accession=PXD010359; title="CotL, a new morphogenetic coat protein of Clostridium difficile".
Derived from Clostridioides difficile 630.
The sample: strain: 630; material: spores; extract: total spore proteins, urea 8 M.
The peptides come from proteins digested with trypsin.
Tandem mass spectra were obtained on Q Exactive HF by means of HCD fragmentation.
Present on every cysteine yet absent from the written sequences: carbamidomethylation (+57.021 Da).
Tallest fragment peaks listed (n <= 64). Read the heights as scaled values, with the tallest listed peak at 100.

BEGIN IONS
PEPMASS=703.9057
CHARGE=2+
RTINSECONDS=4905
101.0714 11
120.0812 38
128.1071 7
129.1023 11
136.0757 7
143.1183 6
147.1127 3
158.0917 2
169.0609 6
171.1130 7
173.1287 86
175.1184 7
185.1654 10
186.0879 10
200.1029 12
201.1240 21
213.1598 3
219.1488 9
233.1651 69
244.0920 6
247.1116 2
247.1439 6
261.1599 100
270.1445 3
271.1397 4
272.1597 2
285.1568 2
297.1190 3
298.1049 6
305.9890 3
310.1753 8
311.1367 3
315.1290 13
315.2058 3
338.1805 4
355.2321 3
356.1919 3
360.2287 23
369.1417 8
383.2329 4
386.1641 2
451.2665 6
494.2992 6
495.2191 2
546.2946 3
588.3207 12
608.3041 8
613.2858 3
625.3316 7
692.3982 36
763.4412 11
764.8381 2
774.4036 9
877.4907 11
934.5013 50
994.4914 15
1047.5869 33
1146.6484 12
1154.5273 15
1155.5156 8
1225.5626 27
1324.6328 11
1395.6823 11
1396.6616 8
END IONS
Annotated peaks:
m/z 147.1127: y1 +K
m/z 310.1753: y2 +Y
m/z 494.2992: y4 +AL
m/z 692.3982: y6 +PT
m/z 763.4412: y7 +A
m/z 877.4907: y8 +N
m/z 934.5013: y9 +G
m/z 1047.5869: y10 +L
m/z 1146.6484: y11 +V
m/z 261.1599: b2 +IF
m/z 360.2287: b3 +V
m/z 129.1023: y1-H2O
m/z 233.1651: a2
m/z 143.1183: internal-LG-CO
m/z 158.0917: internal-NA-CO
m/z 171.1130: internal-LG
m/z 185.1654: internal-VL-CO
m/z 186.0879: internal-NA
m/z 213.1598: internal-VL
m/z 219.1488: internal-FV-CO
m/z 247.1439: internal-FV
m/z 270.1445: internal-APT
m/z 285.1568: internal-LGN
m/z 356.1919: internal-LGNA
m/z 546.2946: internal-PTALY
m/z 120.0812: immonium F
m/z 136.0757: immonium Y
ID: IFVLGNAPTALYK
Certainty: confident, 99%
PTMs: none | Error: -0.1 ppm | Intensity explained: 57% | Source protein: Cobalt-precorrin-8X methylmutase (Cobalt-precorrin isomerase) (HBA synthase) (cbiC, Q180S7) | Protein positions: 135-147 | Organism: Clostridioides difficile | Order not shown by the fragments: I1-F2, P8-T9, A10-L11
Probably mixed in: TVANEAQAVACGYWHLYR [z=3] - y1 175.1184, b2 201.1240, b3 272.1597, y2 338.1805, y3 451.2665, y5 774.4036, y7 994.4914, y8 1154.5273, y9 1225.5626, y10 1324.6328